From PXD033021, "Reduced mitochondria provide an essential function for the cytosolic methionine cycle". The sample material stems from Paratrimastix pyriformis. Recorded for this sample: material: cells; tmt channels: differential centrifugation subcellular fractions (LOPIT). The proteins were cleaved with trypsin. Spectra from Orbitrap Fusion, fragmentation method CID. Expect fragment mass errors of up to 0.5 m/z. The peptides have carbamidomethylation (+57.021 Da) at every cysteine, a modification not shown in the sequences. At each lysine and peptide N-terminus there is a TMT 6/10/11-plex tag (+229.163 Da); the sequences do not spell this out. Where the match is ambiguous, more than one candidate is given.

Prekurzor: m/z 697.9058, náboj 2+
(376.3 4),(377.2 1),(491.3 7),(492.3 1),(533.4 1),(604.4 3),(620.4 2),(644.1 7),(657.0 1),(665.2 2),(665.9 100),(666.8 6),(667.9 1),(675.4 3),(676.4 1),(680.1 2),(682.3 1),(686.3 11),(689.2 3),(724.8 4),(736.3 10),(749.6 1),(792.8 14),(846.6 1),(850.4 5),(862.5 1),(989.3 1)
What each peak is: 689.2 precursor-H2O++
Suggested sequence: FGVSLLNLM(ox)R - strong
Molecular formula: C60[13C]4H108N15[15N]O16S | Calculated mass: 1393.7954 Da | Error: +1.1 ppm | Backbone bonds with an ion: 0 of 9 | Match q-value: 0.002 | Protein match: Narbonolide/10-deoxymethynolide synthase PikA1 (PAPYR_8948, A0ABQ8U9J5) | Species: Paratrimastix pyriformis | Neutral mass: 1393.797 Da | Order not fixed by the main ion series: F1-R10